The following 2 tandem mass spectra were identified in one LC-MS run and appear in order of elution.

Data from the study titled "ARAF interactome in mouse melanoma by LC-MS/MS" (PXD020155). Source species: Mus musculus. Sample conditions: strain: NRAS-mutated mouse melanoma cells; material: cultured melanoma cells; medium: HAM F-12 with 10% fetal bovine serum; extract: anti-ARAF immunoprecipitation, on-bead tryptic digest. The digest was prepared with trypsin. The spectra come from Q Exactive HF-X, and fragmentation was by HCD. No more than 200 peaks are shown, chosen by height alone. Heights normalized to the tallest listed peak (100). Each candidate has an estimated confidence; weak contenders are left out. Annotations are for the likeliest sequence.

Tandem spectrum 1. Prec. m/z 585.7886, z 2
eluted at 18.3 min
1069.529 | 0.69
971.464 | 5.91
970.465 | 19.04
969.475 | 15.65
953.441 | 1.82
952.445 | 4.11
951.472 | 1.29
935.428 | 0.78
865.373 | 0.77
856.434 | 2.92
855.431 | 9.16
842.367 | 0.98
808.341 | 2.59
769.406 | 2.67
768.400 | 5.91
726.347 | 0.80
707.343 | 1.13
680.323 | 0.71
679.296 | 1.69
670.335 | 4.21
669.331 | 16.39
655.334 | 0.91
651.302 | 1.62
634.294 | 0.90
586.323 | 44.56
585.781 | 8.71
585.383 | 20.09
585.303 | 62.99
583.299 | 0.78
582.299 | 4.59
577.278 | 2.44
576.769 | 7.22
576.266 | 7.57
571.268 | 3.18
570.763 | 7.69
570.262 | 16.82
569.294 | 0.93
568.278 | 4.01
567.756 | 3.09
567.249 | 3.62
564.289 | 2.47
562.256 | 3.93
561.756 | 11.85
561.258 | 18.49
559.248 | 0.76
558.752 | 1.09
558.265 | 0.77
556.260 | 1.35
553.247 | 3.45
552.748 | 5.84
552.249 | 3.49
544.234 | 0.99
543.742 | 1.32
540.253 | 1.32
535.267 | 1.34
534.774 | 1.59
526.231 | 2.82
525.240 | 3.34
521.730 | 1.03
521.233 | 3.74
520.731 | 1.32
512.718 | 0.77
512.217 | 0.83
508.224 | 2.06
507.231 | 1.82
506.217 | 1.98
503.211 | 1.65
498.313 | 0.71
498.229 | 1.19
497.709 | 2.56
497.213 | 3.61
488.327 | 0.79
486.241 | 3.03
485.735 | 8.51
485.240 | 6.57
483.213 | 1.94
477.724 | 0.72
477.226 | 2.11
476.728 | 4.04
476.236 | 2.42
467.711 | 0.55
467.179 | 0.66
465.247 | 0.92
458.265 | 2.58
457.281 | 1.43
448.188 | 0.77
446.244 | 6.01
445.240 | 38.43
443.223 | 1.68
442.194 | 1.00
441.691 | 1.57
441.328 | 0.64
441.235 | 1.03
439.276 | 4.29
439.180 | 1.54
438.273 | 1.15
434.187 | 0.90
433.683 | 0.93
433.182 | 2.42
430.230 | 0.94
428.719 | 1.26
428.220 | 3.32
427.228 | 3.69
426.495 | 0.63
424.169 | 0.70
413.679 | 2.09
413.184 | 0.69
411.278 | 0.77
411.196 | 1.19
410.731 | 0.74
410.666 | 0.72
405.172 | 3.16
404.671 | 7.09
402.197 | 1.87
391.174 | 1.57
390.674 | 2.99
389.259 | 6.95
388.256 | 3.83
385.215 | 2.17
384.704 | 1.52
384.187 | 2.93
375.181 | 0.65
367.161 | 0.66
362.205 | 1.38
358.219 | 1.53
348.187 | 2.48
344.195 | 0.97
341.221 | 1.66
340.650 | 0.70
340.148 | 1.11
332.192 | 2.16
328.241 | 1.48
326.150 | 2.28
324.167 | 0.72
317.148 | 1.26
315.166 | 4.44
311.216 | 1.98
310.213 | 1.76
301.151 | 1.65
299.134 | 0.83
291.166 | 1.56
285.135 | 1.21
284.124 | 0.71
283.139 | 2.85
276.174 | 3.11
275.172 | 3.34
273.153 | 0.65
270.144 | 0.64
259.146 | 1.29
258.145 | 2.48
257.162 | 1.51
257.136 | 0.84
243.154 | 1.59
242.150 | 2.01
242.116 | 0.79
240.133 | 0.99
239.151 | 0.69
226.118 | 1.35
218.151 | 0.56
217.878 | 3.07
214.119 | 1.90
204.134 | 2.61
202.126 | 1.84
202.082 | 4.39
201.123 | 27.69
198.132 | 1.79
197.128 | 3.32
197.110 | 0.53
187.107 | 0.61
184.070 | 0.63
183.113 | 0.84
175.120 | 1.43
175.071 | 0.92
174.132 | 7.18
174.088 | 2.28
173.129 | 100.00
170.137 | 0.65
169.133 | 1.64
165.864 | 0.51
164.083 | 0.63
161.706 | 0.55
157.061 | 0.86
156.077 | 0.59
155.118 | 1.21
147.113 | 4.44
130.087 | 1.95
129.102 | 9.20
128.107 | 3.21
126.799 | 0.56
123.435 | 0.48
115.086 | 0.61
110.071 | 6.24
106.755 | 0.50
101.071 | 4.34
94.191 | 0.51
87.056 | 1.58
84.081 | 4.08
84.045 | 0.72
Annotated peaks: 84.081 is immonium K-NH3; 87.056 is immonium N; 110.071 is immonium H; 129.102 is y1-H2O; 130.087 is y1-NH3; 147.113 is y1; 173.129 is a2; 174.088 is int NS-CO; 174.132 is a2 isotope; 183.113 is b2-H2O; 184.070 is int NS-H2O; 187.107 is y2-NH3; 201.123 is b2; 202.082 is int NS; 202.126 is b2 isotope; 204.134 is y2; 214.119 is int VN; 273.153 is y3-H2O; 283.139 is y6-NH3++; 291.166 is y3; 299.134 is int PGSG; 301.151 is int VNS; 315.166 is b3; 324.167 is int VSH; 348.187 is y4; 384.187 is b4-H2O; 384.704 is y8++; 402.197 is b4; 411.196 is int SVSH; 427.228 is y5-H2O; 428.220 is y9++; 428.719 is y9++ isotope; 445.240 is y5; 446.244 is y5 isotope; 476.236 is y10-H2O++; 476.728 is y10-NH3++; 477.226 is y10-NH3++ isotope; 477.724 is y10-NH3++ 2nd isotope; 485.240 is y10++; 534.774 is y11++; 564.289 is y6-H2O; 582.299 is y6; 583.299 is y6 isotope; 669.331 is y7; 670.335 is y7 isotope; 707.343 is b7-H2O; 768.400 is y8; 769.406 is y8 isotope; 855.431 is y9; 856.434 is y9 isotope; 951.472 is y10-H2O; 952.445 is y10-NH3; 953.441 is y10-NH3 isotope; 969.475 is y10
Likeliest peptide: TVNSVSHPGSGK at M+1
Posterior probability: 90%

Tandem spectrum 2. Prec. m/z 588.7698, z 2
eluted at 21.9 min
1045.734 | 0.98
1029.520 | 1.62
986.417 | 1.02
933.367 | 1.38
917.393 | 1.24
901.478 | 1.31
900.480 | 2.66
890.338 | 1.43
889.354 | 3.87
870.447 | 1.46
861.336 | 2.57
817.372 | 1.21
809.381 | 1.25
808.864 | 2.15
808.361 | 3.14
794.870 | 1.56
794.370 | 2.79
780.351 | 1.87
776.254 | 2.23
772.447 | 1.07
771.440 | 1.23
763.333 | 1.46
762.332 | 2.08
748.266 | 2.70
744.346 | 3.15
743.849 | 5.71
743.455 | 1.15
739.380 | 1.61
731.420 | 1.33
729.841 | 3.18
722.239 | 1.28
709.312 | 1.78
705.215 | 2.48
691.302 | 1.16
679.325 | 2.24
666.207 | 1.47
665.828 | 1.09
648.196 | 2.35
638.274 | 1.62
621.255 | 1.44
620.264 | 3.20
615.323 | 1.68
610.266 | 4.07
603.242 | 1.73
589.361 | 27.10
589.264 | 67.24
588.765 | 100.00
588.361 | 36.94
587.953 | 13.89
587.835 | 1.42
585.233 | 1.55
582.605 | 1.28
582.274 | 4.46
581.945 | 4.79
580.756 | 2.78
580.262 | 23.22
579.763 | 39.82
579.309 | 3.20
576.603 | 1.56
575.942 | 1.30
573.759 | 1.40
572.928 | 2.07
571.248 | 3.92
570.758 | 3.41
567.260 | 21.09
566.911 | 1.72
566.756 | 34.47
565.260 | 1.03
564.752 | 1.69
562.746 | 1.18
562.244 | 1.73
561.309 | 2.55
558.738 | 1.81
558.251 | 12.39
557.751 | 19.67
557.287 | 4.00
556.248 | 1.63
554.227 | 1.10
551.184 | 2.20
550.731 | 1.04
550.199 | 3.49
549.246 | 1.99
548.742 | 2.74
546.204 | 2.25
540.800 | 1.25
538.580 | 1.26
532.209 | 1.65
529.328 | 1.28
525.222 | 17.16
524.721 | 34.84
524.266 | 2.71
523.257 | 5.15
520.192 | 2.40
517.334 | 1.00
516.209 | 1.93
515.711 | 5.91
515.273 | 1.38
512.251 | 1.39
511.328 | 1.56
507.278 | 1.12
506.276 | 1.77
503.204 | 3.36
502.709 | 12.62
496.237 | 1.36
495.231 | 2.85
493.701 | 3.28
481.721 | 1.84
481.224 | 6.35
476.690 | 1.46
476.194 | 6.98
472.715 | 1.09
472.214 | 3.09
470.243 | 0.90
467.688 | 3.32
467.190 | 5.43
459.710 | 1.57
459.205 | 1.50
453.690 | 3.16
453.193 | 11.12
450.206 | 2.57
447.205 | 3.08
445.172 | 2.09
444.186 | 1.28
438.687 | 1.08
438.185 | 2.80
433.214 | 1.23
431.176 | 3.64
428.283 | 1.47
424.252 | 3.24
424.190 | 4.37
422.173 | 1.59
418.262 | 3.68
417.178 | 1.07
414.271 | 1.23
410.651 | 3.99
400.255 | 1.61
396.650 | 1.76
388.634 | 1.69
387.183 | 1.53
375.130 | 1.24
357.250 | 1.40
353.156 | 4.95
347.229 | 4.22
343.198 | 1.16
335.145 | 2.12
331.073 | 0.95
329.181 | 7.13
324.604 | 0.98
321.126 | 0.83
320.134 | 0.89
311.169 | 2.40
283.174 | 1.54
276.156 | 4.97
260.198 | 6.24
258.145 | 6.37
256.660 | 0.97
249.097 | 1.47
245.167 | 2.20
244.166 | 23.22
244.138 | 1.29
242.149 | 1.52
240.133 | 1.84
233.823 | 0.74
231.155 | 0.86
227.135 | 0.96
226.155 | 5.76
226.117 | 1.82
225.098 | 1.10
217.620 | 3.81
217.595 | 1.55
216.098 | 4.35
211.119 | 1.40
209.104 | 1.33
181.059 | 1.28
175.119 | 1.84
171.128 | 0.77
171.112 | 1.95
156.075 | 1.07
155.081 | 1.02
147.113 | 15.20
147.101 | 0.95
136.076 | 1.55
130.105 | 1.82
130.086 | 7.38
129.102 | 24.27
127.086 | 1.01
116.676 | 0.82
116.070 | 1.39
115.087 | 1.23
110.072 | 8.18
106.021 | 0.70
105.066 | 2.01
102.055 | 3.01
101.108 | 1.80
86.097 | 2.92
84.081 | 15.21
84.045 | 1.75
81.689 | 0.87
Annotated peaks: 84.045 is immonium Q-NH3; 84.081 is immonium K-NH3; 86.097 is immonium L/I; 101.108 is immonium K; 110.072 is immonium H; 129.102 is y1-H2O; 130.086 is y1-NH3; 130.105 is y1-H2O isotope; 147.113 is y1; 216.098 is b2; 226.155 is y2-H2O; 244.166 is y2; 245.167 is y2 isotope; 256.660 is y5-NH3++; 324.604 is b6++; 335.145 is b3-H2O; 353.156 is b3; 357.250 is y3; 375.130 is b7++; 410.651 is b8++; 424.190 is b4; 428.283 is y4; 467.190 is b9++; 467.688 is b9++ isotope; 472.214 is y9-H2O++; 472.715 is y9-H2O++ isotope; 481.224 is y9++; 481.721 is y9++ isotope; 495.231 is b5; 496.237 is b5 isotope; 511.328 is y5-H2O; 515.711 is b10++; 516.209 is b10++ isotope; 579.763 is parent-H2O++; 580.262 is parent-H2O++ isotope; 933.367 is b9
Likeliest peptide: SQHAADTALPK with a calcium ion in place of two protons (+37.947 Da) (unlocalised)
Posterior probability: 90%